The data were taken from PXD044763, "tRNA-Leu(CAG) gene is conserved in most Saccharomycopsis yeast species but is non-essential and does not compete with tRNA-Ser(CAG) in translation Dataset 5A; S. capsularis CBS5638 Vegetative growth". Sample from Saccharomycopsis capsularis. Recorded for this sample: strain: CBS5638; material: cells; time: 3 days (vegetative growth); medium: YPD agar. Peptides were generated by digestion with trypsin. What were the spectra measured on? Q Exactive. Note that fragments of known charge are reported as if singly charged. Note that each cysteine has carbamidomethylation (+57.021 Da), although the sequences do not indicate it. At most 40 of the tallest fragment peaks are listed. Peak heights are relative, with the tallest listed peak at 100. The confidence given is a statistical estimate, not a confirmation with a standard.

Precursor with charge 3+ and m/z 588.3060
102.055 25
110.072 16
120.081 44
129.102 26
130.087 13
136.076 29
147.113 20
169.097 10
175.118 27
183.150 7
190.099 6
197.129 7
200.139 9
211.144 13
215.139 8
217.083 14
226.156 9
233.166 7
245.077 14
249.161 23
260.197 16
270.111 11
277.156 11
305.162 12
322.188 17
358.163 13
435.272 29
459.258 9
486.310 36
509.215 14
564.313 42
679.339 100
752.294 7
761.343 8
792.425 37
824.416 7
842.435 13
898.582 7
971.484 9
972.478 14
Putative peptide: KPLFPGDSEIDEIFR (99%)
Modifications: none
Formula: C81H123N19O25
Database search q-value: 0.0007
Protein match: Cyclin-dependent kinase 1 (DASC09_031470, A0AAV5QMH8)
Protein positions: 206-220
Order not shown by the fragments: K1-P2, L3-F4, P5-S8
Explained peaks:
immonium E: 102.055
immonium F: 120.081
y1: 175.118
int(PL-CO): 183.150
int(PL): 211.144
int(SE): 217.083
b2: 226.156
int(DE): 245.077
int(PGD): 270.111
y2-NH3: 305.162
y2: 322.188
int(EID): 358.163
y3: 435.272
b4: 486.310
y4: 564.313
y5: 679.339
y6: 792.425
b8-H2O: 824.416
b8: 842.435
b9: 971.484